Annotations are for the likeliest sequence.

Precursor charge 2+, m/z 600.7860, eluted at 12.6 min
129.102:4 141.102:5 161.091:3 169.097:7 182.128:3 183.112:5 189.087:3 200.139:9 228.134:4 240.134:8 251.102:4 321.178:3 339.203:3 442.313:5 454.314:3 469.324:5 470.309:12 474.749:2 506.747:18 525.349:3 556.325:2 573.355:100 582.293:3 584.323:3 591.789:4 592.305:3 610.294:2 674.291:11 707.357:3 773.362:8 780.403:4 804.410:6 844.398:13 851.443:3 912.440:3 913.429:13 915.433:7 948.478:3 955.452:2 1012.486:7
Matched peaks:
y6 674.291
y7 773.362
y8 844.398
y9 915.433
y10 1012.486
y10++ 506.747
b2 189.087
y6-CH4SO 610.294
y8-CH4SO 780.403
y10-CH4SO++ 474.749
a2 161.091
internal AVG 228.134
internal PAA 240.134
internal PAAV 339.203
Plausible peptides:
1. STPAAVGAM[+15.9949]EDK[+8.0142] (80%)
2. none of these (20%)
Precursor neutral mass: 1199.557 Da

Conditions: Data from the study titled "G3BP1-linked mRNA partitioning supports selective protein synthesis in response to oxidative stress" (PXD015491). The sample was taken from Homo sapiens. Conditions of this sample: strain: PC-3; material: cells; extract: streptavidin pull-down of APEX-biotinylated proteins; silac mix: light empty-vector APEX control and heavy APEX-G3BP1. Proteins were digested with trypsin. The spectra come from Orbitrap Fusion Lumos, and fragmentation was by HCD.